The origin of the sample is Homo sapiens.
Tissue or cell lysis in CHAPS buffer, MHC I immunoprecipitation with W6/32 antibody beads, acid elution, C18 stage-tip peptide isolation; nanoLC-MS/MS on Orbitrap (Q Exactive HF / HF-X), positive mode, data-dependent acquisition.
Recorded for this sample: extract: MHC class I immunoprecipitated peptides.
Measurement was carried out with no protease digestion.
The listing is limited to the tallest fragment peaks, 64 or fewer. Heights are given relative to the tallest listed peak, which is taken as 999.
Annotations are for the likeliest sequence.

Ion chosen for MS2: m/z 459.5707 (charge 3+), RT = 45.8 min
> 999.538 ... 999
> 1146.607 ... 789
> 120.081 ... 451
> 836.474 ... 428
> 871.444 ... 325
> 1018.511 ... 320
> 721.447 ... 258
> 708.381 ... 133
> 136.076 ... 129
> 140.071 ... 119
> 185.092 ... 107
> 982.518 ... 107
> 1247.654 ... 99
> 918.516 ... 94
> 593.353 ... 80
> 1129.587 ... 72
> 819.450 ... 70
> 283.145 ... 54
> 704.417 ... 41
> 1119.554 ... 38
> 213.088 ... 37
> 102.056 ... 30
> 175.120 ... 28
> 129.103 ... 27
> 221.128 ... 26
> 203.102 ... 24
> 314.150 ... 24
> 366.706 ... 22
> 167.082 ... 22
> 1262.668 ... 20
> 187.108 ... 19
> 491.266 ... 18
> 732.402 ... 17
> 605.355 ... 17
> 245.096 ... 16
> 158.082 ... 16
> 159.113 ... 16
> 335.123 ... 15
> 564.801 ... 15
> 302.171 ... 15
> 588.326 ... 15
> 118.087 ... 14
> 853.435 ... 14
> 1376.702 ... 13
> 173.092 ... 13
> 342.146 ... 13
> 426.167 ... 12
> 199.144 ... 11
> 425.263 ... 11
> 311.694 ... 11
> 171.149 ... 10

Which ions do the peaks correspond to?
y4^2+ (311.694), y5 (721.447), y6 (836.474), y7 (999.538), y8 (1146.607), y9 (1247.654), y1-H2O (129.103), y4-NH3 (605.355), y5-NH3 (704.417), y6-NH3 (819.450), y7-NH3 (982.518), y7-H2O^2+ (491.266), y8-NH3 (1129.587), y8-H2O^2+ (564.801), b2-H2O (213.088), a1 (102.056), a2 (203.102), p (1376.702), FYD internal (426.167), imm(F) (120.081), imm(Y) (136.076)

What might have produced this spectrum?
ETFYDVYRRK
ID confidence: very strong, 99%

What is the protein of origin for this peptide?
Ubiquinol-cytochrome c reductase complex assembly factor 5 (UQCC5, Q8WVI0), residues 48 to 57.

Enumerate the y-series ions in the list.
y4, y5, y6, y7, y8 and y9.

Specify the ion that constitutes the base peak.
mz=999.538; ion=y7; description=the last 7 residues (YDVYRRK), charge 1+